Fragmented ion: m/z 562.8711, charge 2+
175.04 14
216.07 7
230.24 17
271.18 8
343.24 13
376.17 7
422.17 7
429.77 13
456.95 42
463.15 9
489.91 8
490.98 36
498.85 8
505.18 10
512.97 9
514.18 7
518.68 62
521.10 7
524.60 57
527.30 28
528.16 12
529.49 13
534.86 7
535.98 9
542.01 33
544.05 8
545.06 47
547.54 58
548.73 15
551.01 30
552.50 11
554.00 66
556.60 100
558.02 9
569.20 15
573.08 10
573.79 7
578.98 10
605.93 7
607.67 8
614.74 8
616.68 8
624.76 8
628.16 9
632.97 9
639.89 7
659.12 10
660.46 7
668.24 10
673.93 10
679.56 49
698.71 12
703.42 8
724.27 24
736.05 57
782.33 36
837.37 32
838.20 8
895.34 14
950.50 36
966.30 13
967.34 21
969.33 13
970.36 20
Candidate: [TMT6plex]-LNVPAILR (98%)
Chemical formula: C49[13C]4H94N13[15N]O12; Calculated mass: 1123.7280 Da; Mass error: -0.3 ppm; Backbone bonds with an ion: 6 of 7; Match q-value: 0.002; Protein: PHD finger protein 14 (Phf14, Q9D4H9); Residues: 687-694; Residues whose order the peaks leave open: P4-A5
Peak labels: 175.04 = y1; 271.18 = y2-NH3; 343.24 = b1; 554.00 = precursor-H2O++; 569.20 = y5; 668.24 = y6; 724.27 = b5; 782.33 = y7; 837.37 = b6; 838.20 = b6 isotope; 950.50 = b7

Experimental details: Organism(s): Mus musculus. Proteins were digested with trypsin. The data were collected using CID fragmentation. Fragment masses are of low resolution, good to about 0.5 m/z.